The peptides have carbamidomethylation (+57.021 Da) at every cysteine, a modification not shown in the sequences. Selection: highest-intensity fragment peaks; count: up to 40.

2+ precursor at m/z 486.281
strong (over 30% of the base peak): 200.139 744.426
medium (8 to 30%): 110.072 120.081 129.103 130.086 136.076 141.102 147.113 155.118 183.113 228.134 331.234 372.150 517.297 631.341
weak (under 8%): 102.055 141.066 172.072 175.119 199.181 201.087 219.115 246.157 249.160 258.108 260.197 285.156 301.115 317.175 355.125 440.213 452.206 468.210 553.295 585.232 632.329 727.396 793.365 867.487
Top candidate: NILNGEALK
How sure: near certain, 99%
Calculated mass: 970.5447 Da
Explained intensity: 63%
Backbone bonds with an ion: 6 of 8
Protein: Glycerate dehydrogenase (hprA, S5ZVB5)
Order taken from the database: N1-I2, G5-E6
Peak labels: a2 200.14, y7 744.43, y1-18 129.10, y1 147.11, b2 228.13, int(NGEA) 372.15, y6 631.34, y3 331.23, y1-17 130.09, y5 517.30, y2 260.20, int(GEA) 258.11, int(NGE) 301.12, imm E 102.06, y7-17 727.40, int(LNG) 285.16, int(EA) 201.09, int(NG) 172.07

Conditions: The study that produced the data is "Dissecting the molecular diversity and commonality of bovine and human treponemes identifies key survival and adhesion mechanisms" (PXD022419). Sample details: organism: Treponema pedis; material: cell pellet. Digest: trypsin. Instrument of acquisition: Q Exactive.